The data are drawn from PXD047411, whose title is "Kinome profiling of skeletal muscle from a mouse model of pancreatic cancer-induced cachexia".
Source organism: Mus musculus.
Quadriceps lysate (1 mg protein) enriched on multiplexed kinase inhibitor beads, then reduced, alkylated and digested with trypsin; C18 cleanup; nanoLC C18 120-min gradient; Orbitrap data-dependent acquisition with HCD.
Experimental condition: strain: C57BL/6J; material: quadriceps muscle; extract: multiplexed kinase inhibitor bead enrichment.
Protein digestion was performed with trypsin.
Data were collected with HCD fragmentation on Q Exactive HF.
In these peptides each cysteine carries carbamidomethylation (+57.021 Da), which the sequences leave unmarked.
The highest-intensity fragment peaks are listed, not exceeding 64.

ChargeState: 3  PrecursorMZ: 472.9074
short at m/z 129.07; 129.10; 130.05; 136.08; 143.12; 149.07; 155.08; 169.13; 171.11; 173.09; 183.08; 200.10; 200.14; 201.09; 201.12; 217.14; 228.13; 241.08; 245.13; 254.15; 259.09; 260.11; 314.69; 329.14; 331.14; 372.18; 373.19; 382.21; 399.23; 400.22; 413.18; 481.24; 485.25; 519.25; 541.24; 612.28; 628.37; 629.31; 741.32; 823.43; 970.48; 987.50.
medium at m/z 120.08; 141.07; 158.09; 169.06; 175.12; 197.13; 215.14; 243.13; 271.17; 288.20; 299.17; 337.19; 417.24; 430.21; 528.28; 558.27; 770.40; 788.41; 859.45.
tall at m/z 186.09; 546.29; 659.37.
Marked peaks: 175.12 is y(1), 288.20 is y(2), 417.24 is y(3), 546.29 is y(4), 659.37 is y(5), 788.41 is y(6), 859.45 is y(7), 987.50 is y(8), 186.09 is b(2), 299.17 is b(3), 430.21 is b(4), 558.27 is b(5), 629.31 is b(6), 399.23 is y(3)-H2O, 400.22 is y(3)-NH3, 528.28 is y(4)-H2O, 770.40 is y(6)-H2O, 970.48 is y(8)-NH3, 485.25 is y(8)-H2O 2+, 169.06 is b(2)-NH3, 413.18 is b(4)-NH3, 541.24 is b(5)-NH3, 612.28 is b(6)-NH3, 741.32 is b(7)-NH3, 158.09 is a(2), 271.17 is a(3), 173.09 is int. AE-CO, 183.08 is int. AE-H2O, 200.10 is int. QA, 200.14 is int. NL-CO, 201.09 is int. AE, 215.14 is int. EI-CO, 217.14 is int. LM-CO, 228.13 is int. NL, 241.08 is int. EE-H2O, 243.13 is int. EI, 245.13 is int. LM, 259.09 is int. EE, 260.11 is int. MQ, 329.14 is int. QAE, 331.14 is int. MQA, 372.18 is int. EIE, 373.19 is int. LMQ
Candidate: ANLMQAEIEELR
Est. probability: 0.99
Mods: none; Molecular formula: C59H101N17O21S; Error: -5.3 ppm; Explained intensity: 83%; Bonds covered: 10 of 11; Measured neutral mass: 1415.700 Da; Order not fixed by the main ion series: A1-N2